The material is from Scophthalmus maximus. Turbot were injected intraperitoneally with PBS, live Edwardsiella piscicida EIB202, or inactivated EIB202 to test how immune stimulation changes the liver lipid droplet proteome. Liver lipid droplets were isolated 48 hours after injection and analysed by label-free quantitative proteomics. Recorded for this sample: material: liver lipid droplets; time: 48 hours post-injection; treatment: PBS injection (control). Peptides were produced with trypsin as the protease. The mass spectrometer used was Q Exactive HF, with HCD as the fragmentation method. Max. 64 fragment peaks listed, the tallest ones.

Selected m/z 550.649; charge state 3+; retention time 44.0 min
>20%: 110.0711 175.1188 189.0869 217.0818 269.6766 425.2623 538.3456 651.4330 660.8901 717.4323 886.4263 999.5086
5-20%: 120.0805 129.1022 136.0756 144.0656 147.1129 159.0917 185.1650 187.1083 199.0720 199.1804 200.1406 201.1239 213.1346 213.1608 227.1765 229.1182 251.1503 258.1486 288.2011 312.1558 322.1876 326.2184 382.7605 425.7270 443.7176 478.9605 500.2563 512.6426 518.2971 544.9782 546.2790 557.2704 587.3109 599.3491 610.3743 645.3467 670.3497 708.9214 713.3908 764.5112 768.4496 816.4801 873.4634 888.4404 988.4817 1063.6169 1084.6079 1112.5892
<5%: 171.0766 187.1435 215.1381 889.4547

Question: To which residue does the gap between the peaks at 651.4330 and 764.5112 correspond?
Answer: Measured gap 113.0782 versus residue mass 113.0841: a match to leucine or isoleucine (L/I).

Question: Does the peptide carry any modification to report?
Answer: Modifications to report: none.

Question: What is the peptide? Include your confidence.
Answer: DTLTRPSDIIIHLR
How sure: 0.99

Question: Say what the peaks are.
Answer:
H immonium: 110.0711
y1: 175.1188
TL-CO internal: 187.1435
a2: 189.0869
b2-H2O: 199.0720
II-CO internal: 199.1804
DI-CO internal: 201.1239
y3++: 213.1346
TL internal: 215.1381
b2: 217.0818
II internal: 227.1765
DI internal: 229.1182
IH internal: 251.1503
y4++: 269.6766
y2: 288.2011
b3-H2O: 312.1558
y5++: 326.2184
y6++: 382.7605
y3: 425.2623
b8++: 443.7176
b9++: 500.2563
y4: 538.3456
p-NH3+++: 544.9782
b5: 587.3109
y5: 651.4330
y11++: 660.8901
y12-NH3++: 708.9214
y12++: 717.4323
y6: 764.5112
b8: 886.4263
b9: 999.5086
y9: 1063.6169
b10: 1112.5892